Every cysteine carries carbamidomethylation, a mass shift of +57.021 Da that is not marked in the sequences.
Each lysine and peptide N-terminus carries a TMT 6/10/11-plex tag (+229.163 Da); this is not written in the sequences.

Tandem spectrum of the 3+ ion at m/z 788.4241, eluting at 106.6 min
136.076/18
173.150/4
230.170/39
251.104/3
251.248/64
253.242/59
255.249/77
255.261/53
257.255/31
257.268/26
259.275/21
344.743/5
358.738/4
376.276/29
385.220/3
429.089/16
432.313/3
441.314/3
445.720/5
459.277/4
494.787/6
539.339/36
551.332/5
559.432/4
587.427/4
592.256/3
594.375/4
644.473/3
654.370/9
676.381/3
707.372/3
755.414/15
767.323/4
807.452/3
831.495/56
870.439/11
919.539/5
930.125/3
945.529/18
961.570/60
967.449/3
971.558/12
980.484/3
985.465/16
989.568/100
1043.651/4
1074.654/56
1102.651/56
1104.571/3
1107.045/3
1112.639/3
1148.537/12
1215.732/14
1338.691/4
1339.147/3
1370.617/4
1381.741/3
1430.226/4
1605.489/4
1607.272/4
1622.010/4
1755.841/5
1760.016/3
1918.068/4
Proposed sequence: KEDGTLLYDDTDYK (prob. 99%)
Modified residues: only the fixed ones
Molecular formula: C97[13C]12H170N19[15N]3O35
Share of listed intensity explained: 53%
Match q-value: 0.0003
Protein match: alcohol dehydrogenase (NADP(+)) (A0A3Q2CG69)
Residues: 127-140
Species: Cyprinodon variegatus
Precursor neutral mass: 2362.250 Da
Labelled peaks: y1 +K 376.276; y2 +Y 539.339; y3 +D 654.370; y4 +T 755.414; y5 +D 870.439; y6 +D 985.465; y7 +Y 1148.537; b1 +K 587.427; b2++ +E 358.738; b3 +D 831.495; b5 +GT 989.568; b6 +L 1102.651; b7 +L 1215.732; y6-H2O 967.449; b5-H2O 971.558; a1 559.432; a5 961.570; a6 1074.654; immonium Y 136.076; tag ion 230.170

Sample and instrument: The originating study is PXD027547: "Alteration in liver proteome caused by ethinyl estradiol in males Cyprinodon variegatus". Species: Cyprinodon variegatus. The sample: run type: fraction series; material: liver; sex: male; TMT mix: 5 ethinyl estradiol 100 ng/L pools and 5 solvent control (DMSO) pools; time: 7 days exposure. The proteins had been digested by trypsin. Acquired on LTQ Orbitrap Elite.